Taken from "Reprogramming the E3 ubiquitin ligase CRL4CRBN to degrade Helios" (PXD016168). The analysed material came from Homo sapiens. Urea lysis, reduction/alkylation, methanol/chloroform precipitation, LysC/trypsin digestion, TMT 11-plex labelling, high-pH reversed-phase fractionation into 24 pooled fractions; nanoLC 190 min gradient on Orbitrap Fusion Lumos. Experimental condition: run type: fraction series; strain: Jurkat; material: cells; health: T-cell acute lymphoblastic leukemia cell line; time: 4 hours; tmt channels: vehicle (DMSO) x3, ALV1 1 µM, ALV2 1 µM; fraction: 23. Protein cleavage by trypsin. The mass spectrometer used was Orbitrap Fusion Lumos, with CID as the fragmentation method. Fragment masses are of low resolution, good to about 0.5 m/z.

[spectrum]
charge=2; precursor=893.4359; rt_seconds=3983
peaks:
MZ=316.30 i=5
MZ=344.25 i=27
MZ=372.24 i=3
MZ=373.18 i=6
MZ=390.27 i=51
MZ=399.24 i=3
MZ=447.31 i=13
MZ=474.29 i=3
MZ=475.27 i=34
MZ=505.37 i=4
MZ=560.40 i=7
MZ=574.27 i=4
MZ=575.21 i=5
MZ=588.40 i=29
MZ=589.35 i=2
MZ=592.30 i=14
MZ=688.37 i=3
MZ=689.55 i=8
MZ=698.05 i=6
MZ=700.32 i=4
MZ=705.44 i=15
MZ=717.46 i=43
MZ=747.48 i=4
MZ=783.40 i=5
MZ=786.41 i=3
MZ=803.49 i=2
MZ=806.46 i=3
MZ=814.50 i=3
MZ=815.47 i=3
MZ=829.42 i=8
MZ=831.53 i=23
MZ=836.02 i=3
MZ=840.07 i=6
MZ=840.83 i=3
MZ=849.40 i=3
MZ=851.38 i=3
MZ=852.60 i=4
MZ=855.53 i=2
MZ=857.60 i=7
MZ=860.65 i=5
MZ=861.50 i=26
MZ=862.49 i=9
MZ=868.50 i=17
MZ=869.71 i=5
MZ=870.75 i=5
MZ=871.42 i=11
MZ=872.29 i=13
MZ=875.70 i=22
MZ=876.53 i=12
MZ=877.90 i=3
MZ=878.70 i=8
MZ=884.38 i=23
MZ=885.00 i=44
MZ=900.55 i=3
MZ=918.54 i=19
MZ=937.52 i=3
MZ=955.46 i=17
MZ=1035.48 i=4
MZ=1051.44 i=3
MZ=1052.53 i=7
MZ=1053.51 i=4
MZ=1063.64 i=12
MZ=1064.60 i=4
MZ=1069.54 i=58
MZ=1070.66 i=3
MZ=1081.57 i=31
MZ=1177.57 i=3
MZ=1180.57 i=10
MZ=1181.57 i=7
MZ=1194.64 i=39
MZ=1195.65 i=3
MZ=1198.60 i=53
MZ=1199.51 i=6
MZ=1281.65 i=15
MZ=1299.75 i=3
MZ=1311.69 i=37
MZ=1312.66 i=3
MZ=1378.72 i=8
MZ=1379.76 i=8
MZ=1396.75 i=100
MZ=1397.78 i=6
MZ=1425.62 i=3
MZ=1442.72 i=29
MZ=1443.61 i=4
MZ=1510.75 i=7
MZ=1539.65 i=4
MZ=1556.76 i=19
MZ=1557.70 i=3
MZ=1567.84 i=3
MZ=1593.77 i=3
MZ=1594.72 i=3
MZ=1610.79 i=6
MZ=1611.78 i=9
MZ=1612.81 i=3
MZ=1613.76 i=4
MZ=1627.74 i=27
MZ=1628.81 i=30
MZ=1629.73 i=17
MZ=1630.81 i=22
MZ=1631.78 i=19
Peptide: (tmt)-NMIENSYLSDNTR
Confidence: 0.99
Modified residues: a TMT 6/10/11-plex tag on the N-terminus
Theoretical neutral mass: 1784.8566 Da
Share of listed intensity explained: 68%
Bond coverage: 12 of 12
From protein: Rho GTPase-activating protein 5 (ARHGAP5, Q13017)
Order taken from the database: none
Ion assignments: {"a1": 316.30, "b1": 344.25, "y3-H2O": 372.24, "y3-NH3": 373.18, "y3": 390.27, "a2": 447.31, "b2": 475.27, "y4": 505.37, "a3": 560.40, "y5-H2O": 574.27, "y5-NH3": 575.21, "b3": 588.40, "b3+i": 589.35, "y5": 592.30, "y6-NH3": 688.37, "a4": 689.55, "b4-NH3": 700.32, "y6": 705.44, "b4": 717.46, "a5": 803.49, "b5-NH3": 814.50, "b5": 831.53, "y7-NH3": 851.38, "y7": 868.50, "precursor-H2O²⁺": 884.38, "b6-H2O": 900.55, "b6": 918.54, "y8-H2O": 937.52, "y8": 955.46, "y9-H2O": 1051.44, "y9-NH3": 1052.53, "y9-NH3+i": 1053.51, "b7-H2O": 1063.64, "y9": 1069.54, "y9+i": 1070.66, "b7": 1081.57, "b8-NH3": 1177.57, "y10-H2O": 1180.57, "b8": 1194.64, "b8+i": 1195.65, "y10": 1198.60, "y10+i": 1199.51, "b9": 1281.65, "y11": 1311.69, "y11+i": 1312.66, "b10-H2O": 1378.72, "b10-H2O+i": 1379.76, "b10": 1396.75, "b10+i": 1397.78, "y12-NH3": 1425.62, "y12": 1442.72, "y12+i": 1443.61, "b11": 1510.75, "b12-H2O": 1593.77, "b12": 1611.78, "b12+i": 1612.81}